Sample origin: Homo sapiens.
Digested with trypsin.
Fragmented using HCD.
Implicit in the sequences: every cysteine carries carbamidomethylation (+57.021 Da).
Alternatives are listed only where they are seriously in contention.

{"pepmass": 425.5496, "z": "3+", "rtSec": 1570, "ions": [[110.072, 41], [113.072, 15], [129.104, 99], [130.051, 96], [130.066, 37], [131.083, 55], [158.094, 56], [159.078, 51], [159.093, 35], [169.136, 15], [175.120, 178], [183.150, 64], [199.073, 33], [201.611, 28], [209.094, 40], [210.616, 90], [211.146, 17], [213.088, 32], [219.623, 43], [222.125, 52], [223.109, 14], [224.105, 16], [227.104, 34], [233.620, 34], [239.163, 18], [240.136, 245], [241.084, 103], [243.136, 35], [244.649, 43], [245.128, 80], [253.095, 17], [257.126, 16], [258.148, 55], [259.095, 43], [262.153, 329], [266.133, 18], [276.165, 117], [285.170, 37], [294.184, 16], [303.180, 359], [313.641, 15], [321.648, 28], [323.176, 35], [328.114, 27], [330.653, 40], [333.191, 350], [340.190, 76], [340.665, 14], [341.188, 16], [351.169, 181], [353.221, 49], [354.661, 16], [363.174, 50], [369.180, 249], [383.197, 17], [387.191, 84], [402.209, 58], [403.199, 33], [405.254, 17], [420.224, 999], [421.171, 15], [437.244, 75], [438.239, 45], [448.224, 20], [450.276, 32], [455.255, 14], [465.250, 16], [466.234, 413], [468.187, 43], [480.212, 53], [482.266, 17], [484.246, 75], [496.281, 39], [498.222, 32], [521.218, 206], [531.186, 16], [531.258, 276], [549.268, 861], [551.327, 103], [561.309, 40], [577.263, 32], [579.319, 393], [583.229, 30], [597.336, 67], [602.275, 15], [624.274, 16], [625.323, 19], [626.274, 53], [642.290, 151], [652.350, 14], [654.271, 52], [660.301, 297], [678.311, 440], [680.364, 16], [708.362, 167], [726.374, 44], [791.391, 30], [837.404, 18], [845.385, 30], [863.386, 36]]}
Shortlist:
- EKQ(deam)PLEESASR: 99%
Elemental formula: C52H87N15O22
Monoisotopic mass: 1273.6150 Da
Precursor mass error: +9.4 ppm
Intensity explained: 69%
Backbone bonds with an ion: 9 of 10
Protein match: rRNA methyltransferase 3, mitochondrial (MRM3, Q9HC36)
Protein's organism: Homo sapiens
Observed mass: 1273.627 Da
Annotated peaks: 175.120 -> y1; 262.153 -> y2; 333.191 -> y3; 420.224 -> y4; 210.616 -> y4 2+; 549.268 -> y5; 678.311 -> y6; 791.391 -> y7; 258.148 -> b2; 387.191 -> b3; 484.246 -> b4; 597.336 -> b5; 726.374 -> b6; 158.094 -> y1-NH3; 245.128 -> y2-NH3; 402.209 -> y4-H2O; 403.199 -> y4-NH3; 201.611 -> y4-H2O 2+; 531.258 -> y5-H2O; 266.133 -> y5-H2O 2+; 660.301 -> y6-H2O; 330.653 -> y6-H2O 2+; 240.136 -> b2-H2O; 369.180 -> b3-H2O; 466.234 -> b4-H2O; 233.620 -> b4-H2O 2+; 579.319 -> b5-H2O; 708.362 -> b6-H2O; 837.404 -> b7-H2O; 131.083 -> internal-SA-CO; 159.078 -> internal-SA; 183.150 -> internal-PL-CO; 211.146 -> internal-PL; 227.104 -> internal-Q(deam)P; 241.084 -> internal-EE-H2O; 243.136 -> internal-LE; 259.095 -> internal-EE; 340.190 -> internal-Q(deam)PL